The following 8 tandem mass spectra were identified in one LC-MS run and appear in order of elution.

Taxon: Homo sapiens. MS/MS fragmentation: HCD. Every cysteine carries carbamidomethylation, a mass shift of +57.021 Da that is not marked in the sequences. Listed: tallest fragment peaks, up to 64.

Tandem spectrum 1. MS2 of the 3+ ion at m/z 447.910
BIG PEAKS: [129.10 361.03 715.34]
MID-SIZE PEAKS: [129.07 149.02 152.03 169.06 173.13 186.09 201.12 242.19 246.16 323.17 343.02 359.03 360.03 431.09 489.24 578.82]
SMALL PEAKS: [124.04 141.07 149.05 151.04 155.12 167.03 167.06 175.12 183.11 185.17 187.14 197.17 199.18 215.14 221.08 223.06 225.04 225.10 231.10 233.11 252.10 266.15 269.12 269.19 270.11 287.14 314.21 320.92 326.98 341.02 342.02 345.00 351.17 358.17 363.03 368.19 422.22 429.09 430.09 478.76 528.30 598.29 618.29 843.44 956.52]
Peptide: GQTVLKPEGGEAR
Certainty: almost certain
Also possible: n/a
Interpreted peaks:
y7	715.34
b2-NH3	169.06
b2	186.09
y2	246.16
y5	489.24
y11++	578.82
b3-H2O	269.12
y9++	478.76
TVL internal	314.21
y8	843.44
b3	287.14
y10++	528.30
b3-NH3	270.11
y6	618.29
b4-H2O	368.19
y1	175.12
y9	956.52
y8++	422.22
y7++	358.17

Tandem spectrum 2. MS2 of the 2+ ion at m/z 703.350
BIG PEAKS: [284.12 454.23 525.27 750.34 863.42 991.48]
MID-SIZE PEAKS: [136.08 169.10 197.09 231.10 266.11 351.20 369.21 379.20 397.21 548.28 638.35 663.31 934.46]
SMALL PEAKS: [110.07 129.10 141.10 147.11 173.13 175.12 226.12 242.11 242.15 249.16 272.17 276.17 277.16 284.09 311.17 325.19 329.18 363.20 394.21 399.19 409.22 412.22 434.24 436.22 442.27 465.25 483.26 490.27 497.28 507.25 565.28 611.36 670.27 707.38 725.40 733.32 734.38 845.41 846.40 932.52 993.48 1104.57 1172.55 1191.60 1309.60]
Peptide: (ac)-TASLGAISDNASTR
Certainty: almost certain
Also possible: n/a
Interpreted peaks:
y7	750.34
b5-H2O	454.23
b6-H2O	525.27
y10	991.48
y8	863.42
b3-H2O	284.12
y9	934.46
b2-H2O	197.09
y5	548.28
y6	663.31
b4-H2O	397.21
b7-H2O	638.35
y3	363.20
y11	1104.57
y12	1191.60
y2	276.17
y1	175.12
ASLG internal	329.18
y4	434.24
y8-NH3	846.40
y8-H2O	845.41
LGA internal	242.15

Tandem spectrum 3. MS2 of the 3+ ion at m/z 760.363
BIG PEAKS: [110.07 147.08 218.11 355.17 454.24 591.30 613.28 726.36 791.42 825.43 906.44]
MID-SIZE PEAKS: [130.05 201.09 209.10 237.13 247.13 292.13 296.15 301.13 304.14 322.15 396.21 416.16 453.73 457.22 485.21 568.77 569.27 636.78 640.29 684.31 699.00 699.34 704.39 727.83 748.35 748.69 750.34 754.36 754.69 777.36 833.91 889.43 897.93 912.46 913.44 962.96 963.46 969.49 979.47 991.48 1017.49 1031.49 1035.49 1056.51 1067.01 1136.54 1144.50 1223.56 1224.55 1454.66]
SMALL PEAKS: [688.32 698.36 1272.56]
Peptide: PSHYQLVSGSSTEDSLHVHAQ
Certainty: almost certain
Also possible: n/a
Interpreted peaks:
y5	591.30
y3	355.17
b7	825.43
y2	218.11
b6	726.36
y8	906.44
y4	454.24
imm H	110.07
y1	147.08
b5	613.28
y7	791.42
y9	1035.49
precursor-NH3+++	754.69
y14++	727.83
b4	485.21
y19+++ iso1	699.34
y1-NH3	130.05
b3	322.15
y15++	777.36
b3-H2O	304.14
y18++	979.47
y6	704.39
y10	1136.54
b19++	1031.49
y19+++	699.00
b8	912.46
b10	1056.51
a4	457.22
y8-NH3	889.43
y7++	396.21
b20++	1067.01
HV internal	237.13
y16++	833.91
y11	1223.56
HA internal	209.10
y13++	684.31
y10++	568.77
y9-H2O	1017.49
y2-NH3	201.09
YQ internal	292.13
y14	1454.66
b18++ iso1	963.46
precursor-H2O+++	754.36
y17++	897.93
y8++	453.73
b9	969.49
y5++	296.15
HY internal	301.13
b18++	962.96
a6	698.36

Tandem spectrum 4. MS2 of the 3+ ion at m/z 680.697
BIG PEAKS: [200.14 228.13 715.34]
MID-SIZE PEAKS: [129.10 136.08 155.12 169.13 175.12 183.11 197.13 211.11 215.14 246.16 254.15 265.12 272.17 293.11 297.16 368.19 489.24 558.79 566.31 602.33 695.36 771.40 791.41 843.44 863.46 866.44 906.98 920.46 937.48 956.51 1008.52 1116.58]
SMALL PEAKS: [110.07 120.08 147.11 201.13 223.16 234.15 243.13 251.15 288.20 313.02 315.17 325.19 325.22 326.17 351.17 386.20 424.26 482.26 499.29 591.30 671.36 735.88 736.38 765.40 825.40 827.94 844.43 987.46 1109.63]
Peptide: NLSALAEGQTVLKPEGGEAR
Certainty: almost certain
Also possible: n/a
Interpreted peaks:
a2	200.14
b2	228.13
y7	715.34
y18++	906.98
b3-H2O	297.16
y2	246.16
b4-H2O	368.19
LS-H2O internal	183.11
y15++	771.40
y8	843.44
y9	956.51
y17++	863.46
y1	175.12
b9-H2O	866.44
b2-NH3	211.11
y5	489.24
y16++	827.94
y14++ iso1	736.38
b3	315.17
b5	499.29
b5-NH3	482.26
y13++	671.36
b4	386.20
y14++	735.88
LS internal	201.13

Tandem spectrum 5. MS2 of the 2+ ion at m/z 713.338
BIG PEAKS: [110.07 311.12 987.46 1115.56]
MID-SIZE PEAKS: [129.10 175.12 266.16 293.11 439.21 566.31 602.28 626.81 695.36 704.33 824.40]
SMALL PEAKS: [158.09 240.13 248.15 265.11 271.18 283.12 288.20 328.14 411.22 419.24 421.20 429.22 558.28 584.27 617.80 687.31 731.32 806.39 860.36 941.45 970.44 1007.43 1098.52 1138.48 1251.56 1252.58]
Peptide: (ac)-MHKYEEFMLR
Certainty: almost certain
Also possible: n/a
Interpreted peaks:
y7	987.46
b2	311.12
y8	1115.56
imm H	110.07
b3	439.21
y6	824.40
y9++	626.81
HK internal	266.16
y4	566.31
b4	602.28
y5	695.36
precursor-H2O++	704.33
b2-H2O	293.11
y1	175.12
b3-H2O	421.20
y8++	558.28
b4-H2O	584.27
b5	731.32
b6	860.36
y3	419.24
y2	288.20
b9 iso1	1252.58
b9	1251.56
a2	283.12
y2-NH3	271.18
a3	411.22
b7	1007.43
y6-H2O	806.39
y8-NH3	1098.52
y9-H2O++	617.80
b8	1138.48
HKY internal	429.22
y1-NH3	158.09
y7-NH3	970.44

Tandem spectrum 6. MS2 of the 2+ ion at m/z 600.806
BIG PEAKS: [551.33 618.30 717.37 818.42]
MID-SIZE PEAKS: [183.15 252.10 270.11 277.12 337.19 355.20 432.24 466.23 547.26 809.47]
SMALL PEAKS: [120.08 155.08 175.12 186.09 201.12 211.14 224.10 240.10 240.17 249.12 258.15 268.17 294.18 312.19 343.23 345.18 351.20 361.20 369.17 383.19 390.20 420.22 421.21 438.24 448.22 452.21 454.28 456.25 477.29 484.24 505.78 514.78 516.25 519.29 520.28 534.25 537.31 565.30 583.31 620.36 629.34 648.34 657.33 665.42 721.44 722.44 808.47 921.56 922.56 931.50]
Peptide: DGPITVADAWR
Certainty: almost certain
Also possible: n/a
Interpreted peaks:
y7	818.42
y5	618.30
y6	717.37
PI-CO internal	183.15
b3	270.11
y3	432.24
a4	355.20
y4	547.26
b3-H2O	252.10
b5-H2O	466.23
y8	931.50
b6-H2O	565.30
b4	383.19
PI internal	211.14
y1	175.12
b5	484.24
y2	361.20
y9++	514.78
PIT-H2O internal	294.18
PIT internal	312.19
GPI internal	268.17
y9-H2O++	505.78
GP internal	155.08
a5	456.25
TV internal	201.12
b6	583.31

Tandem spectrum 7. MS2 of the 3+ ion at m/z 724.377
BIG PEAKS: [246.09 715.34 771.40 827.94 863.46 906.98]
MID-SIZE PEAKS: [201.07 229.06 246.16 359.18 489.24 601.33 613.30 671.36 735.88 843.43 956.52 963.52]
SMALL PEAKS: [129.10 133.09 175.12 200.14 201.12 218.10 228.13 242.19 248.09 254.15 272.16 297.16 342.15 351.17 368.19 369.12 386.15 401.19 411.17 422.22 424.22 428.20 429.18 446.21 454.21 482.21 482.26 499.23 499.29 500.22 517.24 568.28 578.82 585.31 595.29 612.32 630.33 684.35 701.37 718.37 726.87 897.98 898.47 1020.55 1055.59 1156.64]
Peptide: MNLSALAEGQTVLKPEGGEAR
Certainty: almost certain
Also possible: n/a
Interpreted peaks:
b2	246.09
y7	715.34
y18++	906.98
y15++	771.40
y16++	827.94
y17++	863.46
y19++	963.52
y13++	671.36
y14++	735.88
b3	359.18
y2	246.16
y9	956.52
y8	843.43
y5	489.24
b2-NH3	229.06
b6-NH3	613.30
b5-NH3	500.22
b6	630.33
b4	446.21
b5	517.24
NL internal	228.13
y20++	1020.55
b4-NH3	429.18
LSA-H2O internal	254.15
b4-H2O	428.20
y11	1156.64
b7-NH3	684.35
NL-CO internal	200.14
y10	1055.59
y8++	422.22
b6-H2O	612.32
y1	175.12
LS internal	201.12
precursor-H2O+++	718.37
LSA internal	272.16
b3-NH3	342.15
y18-NH3++	898.47
y14-H2O++	726.87
a2	218.10
b7	701.37
y11++	578.82
LK internal	242.19

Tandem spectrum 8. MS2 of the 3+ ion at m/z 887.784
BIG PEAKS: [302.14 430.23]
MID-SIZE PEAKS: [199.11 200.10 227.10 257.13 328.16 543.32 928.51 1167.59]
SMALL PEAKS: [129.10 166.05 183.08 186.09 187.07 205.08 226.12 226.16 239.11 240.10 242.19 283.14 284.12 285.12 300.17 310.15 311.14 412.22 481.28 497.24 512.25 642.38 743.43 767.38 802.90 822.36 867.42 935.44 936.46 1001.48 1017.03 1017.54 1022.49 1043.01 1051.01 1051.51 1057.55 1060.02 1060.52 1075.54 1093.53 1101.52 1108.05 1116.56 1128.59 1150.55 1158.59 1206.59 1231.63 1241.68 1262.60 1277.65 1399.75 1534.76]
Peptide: AQGAPSPSAHMNLSALAEGQTVLKPEG
Certainty: almost certain
Also possible: n/a
Interpreted peaks:
y3	302.14
y4	430.23
b3	257.13
PE internal	227.10
b2	200.10
b4	328.16
y5	543.32
y23++	1167.59
y9	928.51
PE-CO internal	199.11
y10	1057.55
y11	1128.59
y7	743.43
b4-NH3	311.14
b2-NH3	183.08
y6	642.38
a4	300.17
y2-H2O	187.07
b22-NH3++	1051.51
y25++	1231.63
b23++	1116.56
b3-NH3	240.10
y4-H2O	412.22
LK internal	242.19
b4-H2O	310.15
b22++ iso1	1060.52
KP internal	226.16
b23-NH3++	1108.05
b22-H2O++	1051.01
y2	205.08
b17++	802.90
y23-H2O++	1158.59
GAP internal	226.12
y12	1241.68
b21-H2O++	1001.48
b13	1262.60
b22++	1060.02
y14	1399.75
y3-H2O	284.12
QG internal	186.09
b18++	867.42
b3-H2O	239.11
b6	512.25
y21++	1075.54